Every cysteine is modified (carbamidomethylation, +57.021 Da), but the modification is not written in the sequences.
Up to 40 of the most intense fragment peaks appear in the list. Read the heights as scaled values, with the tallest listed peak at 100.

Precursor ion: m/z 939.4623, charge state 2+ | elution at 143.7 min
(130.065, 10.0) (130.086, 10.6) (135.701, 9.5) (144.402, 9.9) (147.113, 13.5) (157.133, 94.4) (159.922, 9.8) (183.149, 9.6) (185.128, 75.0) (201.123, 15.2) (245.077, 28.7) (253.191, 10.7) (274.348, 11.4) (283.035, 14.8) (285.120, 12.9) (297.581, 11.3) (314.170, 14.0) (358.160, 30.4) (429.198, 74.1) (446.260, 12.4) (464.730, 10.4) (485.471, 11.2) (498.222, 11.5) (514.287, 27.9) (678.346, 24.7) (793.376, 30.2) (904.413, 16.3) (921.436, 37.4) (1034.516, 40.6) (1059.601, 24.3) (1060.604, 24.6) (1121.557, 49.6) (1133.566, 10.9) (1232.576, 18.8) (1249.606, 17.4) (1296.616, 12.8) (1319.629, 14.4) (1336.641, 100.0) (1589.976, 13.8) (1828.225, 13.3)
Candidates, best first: {"ALEDISQSIQDMTDALK": "99%"}
Modifications: none | Error: +0.7 ppm | Share of listed intensity explained: 71% | Bond coverage: 12 of 16 | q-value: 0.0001 | Protein: Indoleamine 2,3-dioxygenase 1 (ido1, A0A671VJC2) | Residues whose order the peaks leave open: A1-L2, M12-T13, D14-L16
Annotation:
147.113: y1 +K
446.260: y4 +DAL
678.346: y6 +MT
793.376: y7 +D
921.436: y8 +Q
1034.516: y9 +I
1121.557: y10 +S
1249.606: y11 +Q
1336.641: y12 +S
185.128: b2 +AL
314.170: b3 +E
429.198: b4 +D
130.086: y1-NH3
904.413: y8-NH3
1232.576: y11-NH3
157.133: a2
201.123: internal IS
245.077: internal ED
358.160: internal LED

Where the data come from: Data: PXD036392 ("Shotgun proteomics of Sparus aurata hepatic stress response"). The sample is from Sparus aurata. Conditions of this sample: material: liver; trial: net handling; time: 45 days. Protease: trypsin. Instrument = Q Exactive.